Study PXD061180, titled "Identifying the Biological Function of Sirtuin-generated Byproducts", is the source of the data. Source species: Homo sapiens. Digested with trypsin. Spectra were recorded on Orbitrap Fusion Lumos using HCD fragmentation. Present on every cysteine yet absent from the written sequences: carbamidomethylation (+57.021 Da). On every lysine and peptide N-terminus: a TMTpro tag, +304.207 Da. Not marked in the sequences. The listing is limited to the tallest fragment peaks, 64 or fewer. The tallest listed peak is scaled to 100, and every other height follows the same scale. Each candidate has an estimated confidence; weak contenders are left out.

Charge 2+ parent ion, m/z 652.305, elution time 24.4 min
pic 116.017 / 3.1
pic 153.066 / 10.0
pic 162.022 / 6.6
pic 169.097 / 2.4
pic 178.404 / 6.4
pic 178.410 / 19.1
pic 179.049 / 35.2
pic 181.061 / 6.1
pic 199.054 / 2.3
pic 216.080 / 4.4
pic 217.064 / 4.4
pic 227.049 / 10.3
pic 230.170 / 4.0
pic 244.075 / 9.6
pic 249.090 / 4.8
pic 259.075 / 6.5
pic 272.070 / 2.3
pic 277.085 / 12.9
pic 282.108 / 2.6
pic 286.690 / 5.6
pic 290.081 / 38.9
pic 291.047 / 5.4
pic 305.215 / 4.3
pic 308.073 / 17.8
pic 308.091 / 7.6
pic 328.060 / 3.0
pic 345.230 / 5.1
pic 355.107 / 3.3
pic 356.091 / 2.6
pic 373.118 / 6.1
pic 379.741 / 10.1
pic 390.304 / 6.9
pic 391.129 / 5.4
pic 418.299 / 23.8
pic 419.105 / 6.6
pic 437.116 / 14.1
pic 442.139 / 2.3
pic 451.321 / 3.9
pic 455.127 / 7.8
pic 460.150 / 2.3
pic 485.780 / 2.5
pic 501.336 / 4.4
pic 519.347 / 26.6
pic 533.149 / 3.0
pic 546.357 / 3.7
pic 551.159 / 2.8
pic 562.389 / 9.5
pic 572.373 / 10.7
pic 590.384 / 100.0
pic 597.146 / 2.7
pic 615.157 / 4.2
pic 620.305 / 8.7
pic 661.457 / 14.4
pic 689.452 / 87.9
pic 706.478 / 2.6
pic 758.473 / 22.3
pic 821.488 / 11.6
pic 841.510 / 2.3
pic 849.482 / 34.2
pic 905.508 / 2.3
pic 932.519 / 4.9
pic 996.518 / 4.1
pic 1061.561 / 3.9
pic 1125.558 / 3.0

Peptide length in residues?
A total of 8 residues.

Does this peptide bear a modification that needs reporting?
Yes, it carries oxidation on M6.

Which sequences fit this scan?
LTAVCM[Oxidation]EC
Certainty: 99%
Alternative assignments: none

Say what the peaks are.
y1 179.049 | M[Oxidation]E-CO internal 249.090 | M[Oxidation]E-H2O internal 259.075 | M[Oxidation]E internal 277.085 | y2-H2O 290.081 | intact tag 305.215 | CM[Oxidation] internal 308.073 | y2 308.091 | a1 390.304 | y3-CH4SO 391.129 | b1 418.299 | y3-H2O 437.116 | y3 455.127 | b2-H2O 501.336 | b2 519.347 | y4-CH4SO 551.159 | a3 562.389 | b3-H2O 572.373 | b3 590.384 | y4-H2O 597.146 | y4 615.157 | precursor-CH4SO(2+) 620.305 | a4 661.457 | b4 689.452 | a5 821.488 | b5 849.482 | b6-CH4SO 932.519 | b6 996.518 | b7-CH4SO 1061.561 | b7 1125.558

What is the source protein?
Thymidine kinase, cytosolic (TK1, P04183), residues 149 to 156.